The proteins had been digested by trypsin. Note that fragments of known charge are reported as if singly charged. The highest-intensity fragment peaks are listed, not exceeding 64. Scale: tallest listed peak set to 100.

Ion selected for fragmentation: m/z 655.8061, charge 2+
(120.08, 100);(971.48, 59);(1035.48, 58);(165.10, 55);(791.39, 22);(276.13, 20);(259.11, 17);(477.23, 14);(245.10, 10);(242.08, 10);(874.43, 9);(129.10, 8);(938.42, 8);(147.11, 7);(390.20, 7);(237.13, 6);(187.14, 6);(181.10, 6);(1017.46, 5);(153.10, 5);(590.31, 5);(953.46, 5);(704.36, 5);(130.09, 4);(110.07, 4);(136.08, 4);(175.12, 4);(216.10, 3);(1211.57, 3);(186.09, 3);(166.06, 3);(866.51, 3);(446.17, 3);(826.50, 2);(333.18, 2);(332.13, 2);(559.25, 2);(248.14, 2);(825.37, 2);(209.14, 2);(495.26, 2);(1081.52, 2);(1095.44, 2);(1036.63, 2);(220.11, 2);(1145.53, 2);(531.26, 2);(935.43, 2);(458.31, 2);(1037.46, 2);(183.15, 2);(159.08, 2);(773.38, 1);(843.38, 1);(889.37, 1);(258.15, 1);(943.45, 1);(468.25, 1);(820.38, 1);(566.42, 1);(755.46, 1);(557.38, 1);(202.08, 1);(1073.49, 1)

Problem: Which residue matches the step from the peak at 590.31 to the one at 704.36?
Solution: A residue mass of 114.04, that of asparagine (N), matches the observed gap of 114.05.

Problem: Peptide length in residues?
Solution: Its length is 12 residues.

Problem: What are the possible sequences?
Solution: FQPM[Oxidation]SNLSGGEK (99%)

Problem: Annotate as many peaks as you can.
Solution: 120.08 -> imm F | 129.10 -> y1-H2O | 130.09 -> y1-NH3 | 147.11 -> y1 | 202.08 -> int SN | 245.10 -> int PM[Oxidation] | 248.14 -> a2 | 258.15 -> y2-H2O | 259.11 -> b2-NH3 | 276.13 -> b2 | 332.13 -> int PM[Oxidation]S | 333.18 -> y3 | 390.20 -> y4 | 446.17 -> int PM[Oxidation]SN | 477.23 -> y5 | 559.25 -> int PM[Oxidation]SNL | 590.31 -> y6 | 704.36 -> y7 | 773.38 -> y8-H2O | 791.39 -> y8 | 874.43 -> y9-CH4SO | 938.42 -> y9 | 971.48 -> y10-CH4SO | 1035.48 -> y10 | 1145.53 -> y11-H2O

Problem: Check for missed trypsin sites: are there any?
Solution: None were missed.